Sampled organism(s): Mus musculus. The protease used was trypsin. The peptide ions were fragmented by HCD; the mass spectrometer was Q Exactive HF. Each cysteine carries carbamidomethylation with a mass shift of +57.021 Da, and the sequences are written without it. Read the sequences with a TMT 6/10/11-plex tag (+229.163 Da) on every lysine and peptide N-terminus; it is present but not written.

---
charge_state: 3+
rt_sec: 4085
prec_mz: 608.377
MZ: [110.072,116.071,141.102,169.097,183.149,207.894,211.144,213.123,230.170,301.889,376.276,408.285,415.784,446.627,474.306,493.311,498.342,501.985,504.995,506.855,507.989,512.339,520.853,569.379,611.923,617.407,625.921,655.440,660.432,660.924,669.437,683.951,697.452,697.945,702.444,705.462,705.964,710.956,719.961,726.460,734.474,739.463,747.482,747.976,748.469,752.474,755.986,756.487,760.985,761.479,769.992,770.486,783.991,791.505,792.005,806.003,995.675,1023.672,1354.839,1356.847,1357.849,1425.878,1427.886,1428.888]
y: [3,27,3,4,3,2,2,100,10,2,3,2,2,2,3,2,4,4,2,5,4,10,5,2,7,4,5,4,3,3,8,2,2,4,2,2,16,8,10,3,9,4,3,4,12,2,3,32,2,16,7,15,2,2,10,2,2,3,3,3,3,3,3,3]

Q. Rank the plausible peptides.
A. SKRPIPISTTAPP [confident]

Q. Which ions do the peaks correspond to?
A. 116.071: y1, 213.123: y2, 415.784: b3^2, 520.853: b5^2, 569.379: b6^2, 625.921: b7^2, 669.437: b8^2, 719.961: b9^2, 770.486: b10^2, 806.003: b11^2, 1023.672: b5-NH3, 512.339: b5-NH3^2, 617.407: b7-NH3^2, 660.432: b8-H2O^2, 660.924: b8-NH3^2, 710.956: b9-H2O^2, 761.479: b10-H2O^2, 141.102: internal AP-CO, 169.097: internal AP, 183.149: internal PI-CO, 211.144: internal PI, 230.170: cleaved tag

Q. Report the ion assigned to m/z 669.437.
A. The peak at m/z 669.437 comes from b8^2, that is, the first 8 residues (SKRPIPIS), charge 2+.

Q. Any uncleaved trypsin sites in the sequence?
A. The peptide has 1, after K2.